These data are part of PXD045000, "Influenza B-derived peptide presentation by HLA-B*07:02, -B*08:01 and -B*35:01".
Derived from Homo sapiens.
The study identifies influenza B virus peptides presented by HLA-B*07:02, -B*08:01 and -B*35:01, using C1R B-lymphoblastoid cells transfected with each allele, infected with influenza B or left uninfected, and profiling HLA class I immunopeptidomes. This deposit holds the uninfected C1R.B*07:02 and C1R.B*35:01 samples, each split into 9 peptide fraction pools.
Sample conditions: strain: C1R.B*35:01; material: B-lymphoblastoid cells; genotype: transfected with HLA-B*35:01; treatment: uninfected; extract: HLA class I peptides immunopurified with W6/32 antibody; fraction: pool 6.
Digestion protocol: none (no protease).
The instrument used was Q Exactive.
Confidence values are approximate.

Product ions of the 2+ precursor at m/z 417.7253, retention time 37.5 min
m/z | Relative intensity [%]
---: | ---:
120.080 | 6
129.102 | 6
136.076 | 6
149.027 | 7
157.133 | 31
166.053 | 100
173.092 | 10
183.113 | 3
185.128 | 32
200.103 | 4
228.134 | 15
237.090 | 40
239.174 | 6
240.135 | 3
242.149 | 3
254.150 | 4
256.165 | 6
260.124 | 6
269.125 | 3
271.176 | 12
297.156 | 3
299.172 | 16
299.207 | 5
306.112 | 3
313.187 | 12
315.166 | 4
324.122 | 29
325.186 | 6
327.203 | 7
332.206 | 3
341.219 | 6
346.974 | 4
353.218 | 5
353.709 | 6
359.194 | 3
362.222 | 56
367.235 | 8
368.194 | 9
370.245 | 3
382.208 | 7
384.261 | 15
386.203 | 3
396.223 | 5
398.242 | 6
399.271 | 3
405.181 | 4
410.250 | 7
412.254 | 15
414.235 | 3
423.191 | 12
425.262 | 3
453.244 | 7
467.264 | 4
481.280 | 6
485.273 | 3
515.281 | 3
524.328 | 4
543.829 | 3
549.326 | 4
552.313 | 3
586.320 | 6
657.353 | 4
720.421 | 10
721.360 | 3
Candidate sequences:
#1 LAAGVVSAM[Oxidation] - 0.99
PTMs: oxidation on M9
Molecular formula: C35H63N9O12S
Theoretical neutral mass: 833.4317 Da
Precursor mass error: +5.2 ppm
Matched intensity: 59%
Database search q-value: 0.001
Organism: Homo sapiens
Neutral mass: 833.436 Da
Fragment assignments:
m/z 166.053: y1
m/z 237.090: y2
m/z 185.128: b2
m/z 157.133: a2
m/z 324.122: y3
m/z 299.172: int(AAGV)
m/z 412.254: b5
m/z 228.134: int(AGV)
m/z 384.261: a5
m/z 313.187: b4
m/z 423.191: y4
m/z 173.092: y2-CH4SO
m/z 327.203: int(AGVV)
m/z 586.320: y7-CH4SO
m/z 256.165: b3
m/z 260.124: y3-CH4SO
m/z 200.103: int(AAG)
m/z 405.181: y4-H2O
m/z 657.353: y8-CH4SO
m/z 306.112: y3-H2O
m/z 721.360: y8
m/z 515.281: y6-CH4SO
m/z 359.194: y4-CH4SO